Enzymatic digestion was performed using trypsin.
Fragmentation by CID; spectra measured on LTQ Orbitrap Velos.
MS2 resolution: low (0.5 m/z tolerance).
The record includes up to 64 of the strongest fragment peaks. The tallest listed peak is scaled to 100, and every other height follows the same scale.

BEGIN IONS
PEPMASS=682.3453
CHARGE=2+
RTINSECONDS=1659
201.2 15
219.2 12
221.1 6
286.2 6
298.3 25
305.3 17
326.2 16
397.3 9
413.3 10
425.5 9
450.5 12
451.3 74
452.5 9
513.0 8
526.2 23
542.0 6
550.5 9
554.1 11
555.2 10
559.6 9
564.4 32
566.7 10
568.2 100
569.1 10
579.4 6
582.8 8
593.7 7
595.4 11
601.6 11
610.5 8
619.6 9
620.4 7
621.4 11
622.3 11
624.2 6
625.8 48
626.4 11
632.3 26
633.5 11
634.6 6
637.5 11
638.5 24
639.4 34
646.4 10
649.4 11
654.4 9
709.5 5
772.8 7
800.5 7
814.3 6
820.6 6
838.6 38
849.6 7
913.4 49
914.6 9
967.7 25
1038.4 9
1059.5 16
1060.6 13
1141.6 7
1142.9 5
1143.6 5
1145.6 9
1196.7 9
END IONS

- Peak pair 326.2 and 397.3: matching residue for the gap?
  A difference of 71.1 is observed; it matches alanine (A), residue mass 71.0.

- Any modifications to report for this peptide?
  Yes, modified as follows: acetylation on the N-terminus, carbamidomethylation on C6 and an iTRAQ 8-plex tag on K9.

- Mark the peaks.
  - 451.3: y1
- 564.4: y2
- 838.6: y4
- 967.7: y5
- 568.2: y7++
- 625.8: y8++
- 326.2: b3
- 397.3: b4
- 526.2: b5
- 800.5: b7
- 913.4: b8
- 201.2: a2
- 298.3: a3
- 452.5: y1 isotope
- 914.6: b8 isotope

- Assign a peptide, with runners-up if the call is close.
  [Acetyl]-ADPAEC[Carbamidomethyl]NIK[iTRAQ8plex]
Estimated confidence: 99%
Runners-up: none

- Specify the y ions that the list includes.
  y1, y2, y4, y5, y7 and y8.

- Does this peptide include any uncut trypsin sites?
  None present.

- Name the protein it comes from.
  Kinesin-1 heavy chain (Kif5b, Q2PQA9, Rattus norvegicus), residues 2 to 10.

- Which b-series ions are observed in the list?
  b3, b4, b5, b7 and b8.